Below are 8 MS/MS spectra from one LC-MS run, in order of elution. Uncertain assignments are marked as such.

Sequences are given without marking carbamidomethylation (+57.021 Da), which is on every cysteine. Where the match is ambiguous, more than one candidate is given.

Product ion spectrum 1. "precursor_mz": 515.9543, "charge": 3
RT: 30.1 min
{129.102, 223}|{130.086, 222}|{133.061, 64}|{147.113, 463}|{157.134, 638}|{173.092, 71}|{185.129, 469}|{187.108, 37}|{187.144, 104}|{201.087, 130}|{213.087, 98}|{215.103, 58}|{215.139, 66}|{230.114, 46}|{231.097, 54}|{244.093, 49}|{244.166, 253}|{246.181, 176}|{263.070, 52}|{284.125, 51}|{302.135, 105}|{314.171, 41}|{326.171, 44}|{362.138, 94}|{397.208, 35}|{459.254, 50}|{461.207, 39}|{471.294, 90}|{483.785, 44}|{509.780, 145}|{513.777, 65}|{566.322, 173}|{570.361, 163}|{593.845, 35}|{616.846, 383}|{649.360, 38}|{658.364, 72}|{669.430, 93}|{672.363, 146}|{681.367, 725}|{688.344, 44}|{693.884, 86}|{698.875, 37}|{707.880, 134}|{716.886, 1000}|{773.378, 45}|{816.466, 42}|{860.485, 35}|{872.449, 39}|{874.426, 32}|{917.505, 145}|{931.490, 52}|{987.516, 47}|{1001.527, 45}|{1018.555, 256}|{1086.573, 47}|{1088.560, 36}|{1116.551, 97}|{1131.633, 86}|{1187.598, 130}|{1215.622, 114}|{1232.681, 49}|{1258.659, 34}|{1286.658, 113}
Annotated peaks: y_1 = 147.113 | y_2 = 246.181 | y_7 = 860.485 | y_8 = 917.505 | y_8++ = 459.254 | y_9 = 1018.555 | y_9++ = 509.780 | y_10 = 1131.633 | y_10++ = 566.322 | y_11 = 1232.681 | y_11++ = 616.846 | y_12++ = 681.367 | y_13++ = 716.886 | b_2 = 185.129 | b_3 = 314.171 | b_11 = 1187.598 | y_1-H2O = 129.102 | y_1-NH3 = 130.086 | y_9-NH3 = 1001.527 | y_12-H2O++ = 672.363 | y_13-H2O++ = 707.880 | b_4-H2O = 397.208 | a_2 = 157.134 | internal AE-CO = 173.092 | internal TL-CO = 187.144 | internal AE = 201.087 | internal ET-H2O = 213.087 | internal TL = 215.139 | internal ET = 231.097 | internal AET-H2O = 284.125 | internal AET = 302.135
Candidates, best first:
* IAETLTGS[Formyl]RETIVK (50%)
* IAETLTGSRET[Formyl]IVK (35%)
Localization is not certain.
Taxon: Synechocystis sp.

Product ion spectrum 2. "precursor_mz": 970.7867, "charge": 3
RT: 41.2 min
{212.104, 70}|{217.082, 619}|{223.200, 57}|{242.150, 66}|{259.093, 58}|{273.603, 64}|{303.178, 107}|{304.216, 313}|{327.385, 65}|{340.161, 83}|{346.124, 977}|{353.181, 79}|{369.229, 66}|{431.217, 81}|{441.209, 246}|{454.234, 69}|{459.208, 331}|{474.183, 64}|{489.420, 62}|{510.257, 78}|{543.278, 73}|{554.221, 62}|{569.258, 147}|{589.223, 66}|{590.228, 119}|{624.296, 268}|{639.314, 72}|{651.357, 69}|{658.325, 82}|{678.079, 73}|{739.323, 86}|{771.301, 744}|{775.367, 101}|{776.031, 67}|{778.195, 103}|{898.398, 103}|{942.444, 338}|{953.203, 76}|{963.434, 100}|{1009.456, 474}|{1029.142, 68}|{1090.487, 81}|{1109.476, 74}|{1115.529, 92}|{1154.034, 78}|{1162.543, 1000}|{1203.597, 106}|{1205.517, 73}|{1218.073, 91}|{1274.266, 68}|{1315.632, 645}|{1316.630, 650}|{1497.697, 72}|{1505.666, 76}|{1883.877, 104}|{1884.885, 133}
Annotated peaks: y_4 = 510.257 | y_5 = 624.296 | y_6 = 739.323 | y_9 = 1090.487 | y_11 = 1315.632 | y_11++ = 658.325 | y_16 = 1883.877 | y_16++ = 942.444 | y_20++ = 1162.543 | b_2 = 217.082 | b_3 = 346.124 | b_4 = 459.208 | y_20-NH3++ = 1154.034 | y_21-NH3++ = 1218.073 | b_5-H2O = 569.258 | b_9-H2O = 1009.456 | a_4 = 431.217 | internal PN = 212.104 | internal LQ = 242.150 | internal EE = 259.093 | internal QPN = 340.161 | internal PNQT = 441.209 | y_11 isotope = 1316.630 | y_16 isotope = 1884.885
Candidates, best first:
* SEELQPNQTPVQEDPKFGFN[Deamidated]NYAEK (85%)
Modified residues: deamidation on N20
Taxon: Synechocystis sp.

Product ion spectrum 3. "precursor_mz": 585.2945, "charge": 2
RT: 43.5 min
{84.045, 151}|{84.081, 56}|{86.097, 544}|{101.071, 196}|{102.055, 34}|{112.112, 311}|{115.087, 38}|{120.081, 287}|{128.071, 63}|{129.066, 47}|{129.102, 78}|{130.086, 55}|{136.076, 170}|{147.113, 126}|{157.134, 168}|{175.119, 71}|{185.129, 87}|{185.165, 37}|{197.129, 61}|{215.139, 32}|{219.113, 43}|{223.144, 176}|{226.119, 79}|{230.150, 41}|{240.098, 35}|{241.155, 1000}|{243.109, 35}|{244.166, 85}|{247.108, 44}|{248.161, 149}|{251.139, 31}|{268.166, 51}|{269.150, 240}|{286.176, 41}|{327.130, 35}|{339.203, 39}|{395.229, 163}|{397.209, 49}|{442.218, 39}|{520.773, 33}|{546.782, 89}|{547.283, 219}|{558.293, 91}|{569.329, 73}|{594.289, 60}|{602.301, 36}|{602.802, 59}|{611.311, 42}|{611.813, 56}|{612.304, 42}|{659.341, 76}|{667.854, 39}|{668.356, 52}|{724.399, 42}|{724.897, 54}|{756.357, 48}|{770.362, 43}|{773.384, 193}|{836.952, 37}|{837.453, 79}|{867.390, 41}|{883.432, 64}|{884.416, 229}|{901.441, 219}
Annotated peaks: y_1 = 147.113 | y_2 = 248.161 | y_3 = 395.229 | y_4 = 558.293 | y_5 = 659.341 | y_6 = 773.384 | y_7 = 901.441 | b_2 = 269.150 | b_3 = 397.209 | b_5 = 612.304 | y_1-H2O = 129.102 | y_1-NH3 = 130.086 | y_2-H2O = 230.150 | y_6-NH3 = 756.357 | y_7-H2O = 883.432 | y_7-NH3 = 884.416 | y_7-H2O++ = 442.218 | b_2-H2O = 251.139 | b_5-H2O = 594.289 | a_1 = 128.071 | a_2 = 241.155 | internal QN = 243.109 | imm. E-H2O = 84.045 | imm. K-NH3 = 84.081 | imm. L/I = 86.097 | imm. Q = 101.071 | imm. E = 102.055 | imm. F = 120.081 | imm. Y = 136.076
Candidates, best first:
* [Delta:H(2)C(2)]-ELQNTYFTK (85%)
Modified residues: an acetaldehyde adduct on the N-terminus
Taxon: Synechocystis sp.

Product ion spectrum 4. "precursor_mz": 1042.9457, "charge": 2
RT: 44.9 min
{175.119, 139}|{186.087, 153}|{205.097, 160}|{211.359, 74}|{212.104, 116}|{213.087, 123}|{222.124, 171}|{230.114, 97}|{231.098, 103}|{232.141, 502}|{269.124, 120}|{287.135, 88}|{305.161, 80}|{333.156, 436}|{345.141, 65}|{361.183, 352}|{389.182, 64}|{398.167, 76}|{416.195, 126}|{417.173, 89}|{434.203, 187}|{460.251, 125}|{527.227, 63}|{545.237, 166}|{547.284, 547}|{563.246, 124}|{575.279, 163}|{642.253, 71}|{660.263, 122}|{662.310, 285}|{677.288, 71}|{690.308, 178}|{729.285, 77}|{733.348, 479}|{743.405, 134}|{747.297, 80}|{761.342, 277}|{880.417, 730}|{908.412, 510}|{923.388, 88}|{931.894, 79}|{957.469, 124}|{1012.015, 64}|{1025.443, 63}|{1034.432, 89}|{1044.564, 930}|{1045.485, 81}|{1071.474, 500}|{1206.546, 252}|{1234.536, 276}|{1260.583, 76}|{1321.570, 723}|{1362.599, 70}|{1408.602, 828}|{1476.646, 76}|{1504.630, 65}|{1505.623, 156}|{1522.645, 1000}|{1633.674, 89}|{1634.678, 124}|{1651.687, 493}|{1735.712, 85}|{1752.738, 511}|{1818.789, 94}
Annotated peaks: y_1 = 175.119 | y_2 = 232.141 | y_3 = 361.183 | y_4 = 460.251 | y_5 = 575.279 | y_6 = 690.308 | y_7 = 761.342 | y_8 = 908.412 | y_9 = 1071.474 | y_10 = 1234.536 | y_11 = 1321.570 | y_12 = 1408.602 | y_13 = 1522.645 | y_14 = 1651.687 | y_15 = 1752.738 | b_2 = 205.097 | b_3 = 333.156 | b_4 = 434.203 | b_5 = 563.246 | b_6 = 677.288 | y_13-H2O = 1504.630 | y_13-NH3 = 1505.623 | y_14-H2O = 1633.674 | y_15-NH3 = 1735.712 | y_16-H2O++ = 931.894 | b_4-H2O = 416.195 | b_4-NH3 = 417.173 | b_5-H2O = 545.237 | b_6-NH3 = 660.263 | b_7-NH3 = 747.297 | a_3 = 305.161 | precursor-NH3++ = 1034.432 | internal GQ = 186.087 | internal QT-H2O = 212.104 | internal TE-H2O = 213.087 | internal QT = 230.114 | internal TE = 231.098 | internal GQT-H2O = 269.124 | internal GQT = 287.135 | internal TEN = 345.141 | y_14-H2O isotope = 1634.678
Candidates, best first:
* FGQTENSSYYFADS[Formyl]VEGR (70%)

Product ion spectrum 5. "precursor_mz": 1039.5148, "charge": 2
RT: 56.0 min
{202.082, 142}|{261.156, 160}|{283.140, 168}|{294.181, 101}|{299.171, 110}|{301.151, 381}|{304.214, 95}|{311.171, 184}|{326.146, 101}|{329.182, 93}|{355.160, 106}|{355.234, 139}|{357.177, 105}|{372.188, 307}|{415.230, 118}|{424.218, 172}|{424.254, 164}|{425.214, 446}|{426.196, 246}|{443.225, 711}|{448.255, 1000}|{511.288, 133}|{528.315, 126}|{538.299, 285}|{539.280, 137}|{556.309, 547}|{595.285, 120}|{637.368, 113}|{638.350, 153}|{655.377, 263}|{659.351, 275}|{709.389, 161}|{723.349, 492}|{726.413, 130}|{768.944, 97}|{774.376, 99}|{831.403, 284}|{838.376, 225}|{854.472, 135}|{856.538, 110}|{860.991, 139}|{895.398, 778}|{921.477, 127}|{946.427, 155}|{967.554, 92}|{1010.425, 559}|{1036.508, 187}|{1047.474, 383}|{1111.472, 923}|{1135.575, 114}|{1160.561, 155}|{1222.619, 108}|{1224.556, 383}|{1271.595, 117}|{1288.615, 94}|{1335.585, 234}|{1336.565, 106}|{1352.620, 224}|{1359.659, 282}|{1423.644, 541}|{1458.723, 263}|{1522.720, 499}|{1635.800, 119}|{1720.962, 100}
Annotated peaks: y_2 = 294.181 | y_4 = 448.255 | y_5 = 595.285 | y_7 = 723.349 | y_8 = 838.376 | y_9 = 895.398 | y_10 = 1010.425 | y_11 = 1111.472 | y_12 = 1224.556 | y_13 = 1352.620 | y_14 = 1423.644 | y_15 = 1522.720 | y_16 = 1635.800 | b_2 = 202.082 | b_3 = 301.151 | b_4 = 372.188 | b_5 = 443.225 | b_6 = 556.309 | b_7 = 655.377 | b_8 = 726.413 | b_9 = 854.472 | b_10 = 967.554 | y_7-CH4SO = 659.351 | y_8-CH4SO = 774.376 | y_9-CH4SO = 831.403 | y_10-CH4SO = 946.427 | y_11-CH4SO = 1047.474 | y_12-CH4SO = 1160.561 | y_13-CH4SO = 1288.615 | y_13-NH3 = 1335.585 | y_14-CH4SO = 1359.659 | y_15-CH4SO = 1458.723 | b_3-H2O = 283.140 | b_4-NH3 = 355.160 | b_5-H2O = 425.214 | b_5-NH3 = 426.196 | b_6-H2O = 538.299 | b_6-NH3 = 539.280 | b_7-H2O = 637.368 | b_7-NH3 = 638.350 | b_8-NH3 = 709.389 | a_5 = 415.230 | a_6 = 528.315 | internal VAQ = 299.171 | internal SVAA = 329.182 | internal VAAI = 355.234
Candidates, best first:
* NSVAAIVAQITN[Deamidated]GN[Deamidated]GAM[Oxidation]PGFK (99%)
Modified residues: deamidation on N12, deamidation on N14 and oxidation on M17
Taxon: Synechocystis sp.

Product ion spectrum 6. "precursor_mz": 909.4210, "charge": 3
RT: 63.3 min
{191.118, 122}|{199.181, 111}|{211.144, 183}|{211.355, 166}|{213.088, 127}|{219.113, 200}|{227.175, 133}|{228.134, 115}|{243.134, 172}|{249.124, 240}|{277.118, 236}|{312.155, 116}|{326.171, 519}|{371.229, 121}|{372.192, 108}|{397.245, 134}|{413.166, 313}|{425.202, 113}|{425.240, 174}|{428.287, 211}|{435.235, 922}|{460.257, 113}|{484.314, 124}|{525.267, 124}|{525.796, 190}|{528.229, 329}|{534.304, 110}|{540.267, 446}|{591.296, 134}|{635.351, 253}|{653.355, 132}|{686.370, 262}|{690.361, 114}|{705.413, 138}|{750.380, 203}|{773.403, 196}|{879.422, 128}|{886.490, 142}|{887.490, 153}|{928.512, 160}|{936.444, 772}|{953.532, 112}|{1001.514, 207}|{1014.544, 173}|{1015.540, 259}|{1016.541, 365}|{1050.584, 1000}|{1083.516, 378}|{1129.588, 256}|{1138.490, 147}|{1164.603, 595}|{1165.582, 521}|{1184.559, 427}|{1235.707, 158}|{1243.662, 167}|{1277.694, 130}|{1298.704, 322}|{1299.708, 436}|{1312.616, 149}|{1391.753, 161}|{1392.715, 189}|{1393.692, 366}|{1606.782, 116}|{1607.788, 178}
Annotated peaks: y_3 = 435.235 | y_4 = 534.304 | y_5 = 635.351 | y_6 = 750.380 | y_7 = 879.422 | y_8 = 936.444 | y_9 = 1083.516 | y_10 = 1184.559 | y_11 = 1312.616 | b_2 = 219.113 | b_5 = 460.257 | b_6 = 591.296 | b_7 = 690.361 | b_11 = 1138.490 | a_2 = 191.118
Candidates, best first:
* AFIGAMVN[Deamidated]GM[Oxidation]EYLQTFGEDTVPYR (95%)
Modified residues: deamidation on N8 and oxidation on M10
Taxon: Synechocystis sp.

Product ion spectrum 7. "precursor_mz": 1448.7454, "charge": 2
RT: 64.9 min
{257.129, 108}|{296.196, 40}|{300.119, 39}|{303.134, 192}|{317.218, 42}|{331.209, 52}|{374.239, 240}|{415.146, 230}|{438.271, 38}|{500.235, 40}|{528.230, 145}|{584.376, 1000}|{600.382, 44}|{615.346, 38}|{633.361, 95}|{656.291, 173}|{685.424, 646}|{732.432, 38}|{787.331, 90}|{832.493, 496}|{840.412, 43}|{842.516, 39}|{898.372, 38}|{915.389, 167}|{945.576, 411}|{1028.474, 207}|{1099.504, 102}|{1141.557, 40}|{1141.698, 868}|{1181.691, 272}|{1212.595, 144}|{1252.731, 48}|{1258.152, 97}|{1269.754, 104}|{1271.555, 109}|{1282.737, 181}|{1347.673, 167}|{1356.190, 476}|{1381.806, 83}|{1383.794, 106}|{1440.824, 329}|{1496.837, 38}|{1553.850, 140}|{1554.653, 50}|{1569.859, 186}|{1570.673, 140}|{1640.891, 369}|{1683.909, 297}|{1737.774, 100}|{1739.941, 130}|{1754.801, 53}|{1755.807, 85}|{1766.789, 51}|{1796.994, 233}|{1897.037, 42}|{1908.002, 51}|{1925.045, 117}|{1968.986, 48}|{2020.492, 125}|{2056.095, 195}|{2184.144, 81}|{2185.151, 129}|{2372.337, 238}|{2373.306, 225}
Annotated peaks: y_3 = 317.218 | y_4 = 374.239 | y_6 = 584.376 | y_7 = 685.424 | y_8 = 832.493 | y_9 = 945.576 | y_11 = 1141.698 | y_12 = 1269.754 | y_13 = 1383.794 | y_14 = 1440.824 | y_15 = 1569.859 | y_16 = 1683.909 | y_17 = 1796.994 | y_18 = 1925.045 | y_19 = 2056.095 | y_20 = 2184.144 | y_25++ = 1356.190 | b_8 = 840.412 | b_10 = 1099.504 | b_11 = 1212.595 | b_16 = 1754.801 | y_12-NH3 = 1252.731 | y_18-NH3 = 1908.002 | y_25-NH3++ = 1347.673 | b_16-NH3 = 1737.774 | internal PSN[Deamidated] = 300.119 | internal PSN[Deamidated]D = 415.146 | internal QPVI = 438.271 | internal PSN[Deamidated]DI = 528.230 | internal PSN[Deamidated]DIQ = 656.291 | b_16 isotope = 1755.807 | y_20 isotope = 2185.151
Candidates, best first:
* ALPSN[Deamidated]DIQMQLNEGNQPVIFTPLGGLK as its M+1 isotope (75%)
* ALPSNDIQ[Deamidated]MQLNEGNQPVIFTPLGGLK as its M+1 isotope (15%)
Taxon: Synechocystis sp.

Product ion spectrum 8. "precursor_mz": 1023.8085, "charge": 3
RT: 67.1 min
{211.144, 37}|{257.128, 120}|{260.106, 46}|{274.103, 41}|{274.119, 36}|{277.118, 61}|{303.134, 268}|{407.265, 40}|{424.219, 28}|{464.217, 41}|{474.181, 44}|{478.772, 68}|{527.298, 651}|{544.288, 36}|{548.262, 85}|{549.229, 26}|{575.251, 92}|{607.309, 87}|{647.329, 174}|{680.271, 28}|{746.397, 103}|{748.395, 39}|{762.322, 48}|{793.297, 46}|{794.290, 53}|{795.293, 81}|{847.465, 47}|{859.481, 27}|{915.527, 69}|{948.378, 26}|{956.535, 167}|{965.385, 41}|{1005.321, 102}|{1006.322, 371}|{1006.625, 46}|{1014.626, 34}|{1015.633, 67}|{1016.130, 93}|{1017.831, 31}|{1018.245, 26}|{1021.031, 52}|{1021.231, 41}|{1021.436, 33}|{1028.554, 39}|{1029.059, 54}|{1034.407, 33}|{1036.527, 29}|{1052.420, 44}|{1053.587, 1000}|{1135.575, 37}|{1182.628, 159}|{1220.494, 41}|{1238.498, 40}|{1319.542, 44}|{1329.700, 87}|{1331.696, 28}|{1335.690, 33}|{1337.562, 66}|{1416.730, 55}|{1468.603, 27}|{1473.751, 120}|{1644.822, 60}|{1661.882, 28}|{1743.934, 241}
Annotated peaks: y_4 = 548.262 | y_5 = 647.329 | y_6 = 746.397 | y_7 = 859.481 | y_8 = 956.535 | y_8++ = 478.772 | y_9 = 1053.587 | y_9++ = 527.298 | y_10 = 1182.628 | y_11 = 1329.700 | y_12 = 1416.730 | y_13 = 1473.751 | b_3 = 274.103 | b_5 = 474.181 | b_8 = 793.297 | b_10 = 965.385 | b_11 = 1052.420 | b_12 = 1238.498 | b_13 = 1337.562 | b_14 = 1468.603 | b_11-H2O = 1034.407 | b_12-H2O = 1220.494 | b_13-H2O = 1319.542 | internal PL = 211.144 | internal MQ = 260.106 | internal SW = 274.119 | internal FE = 277.118 | internal PPLV = 407.265
Candidates, best first:
* SGEEAN[Deamidated]GFTASWVMQGSFEPPLVVNCVR (95%)
Modified residues: deamidation on N6
Taxon: Synechocystis sp.

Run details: Species sampled: Synechocystis sp. PCC 6803 substr. GT-I. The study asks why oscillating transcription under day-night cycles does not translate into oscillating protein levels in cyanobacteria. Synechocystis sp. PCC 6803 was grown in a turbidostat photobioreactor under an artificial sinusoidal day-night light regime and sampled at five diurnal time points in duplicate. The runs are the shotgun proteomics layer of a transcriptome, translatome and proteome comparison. Recorded for this sample: strain: PCC 6803 substrain GT-I; material: cells; medium: BG-11; setting: turbidostat photobioreactor, artificial day-night light regime, 7% CO2. Protein cleavage by trypsin. The spectra come from Q Exactive HF, and fragmentation was by HCD.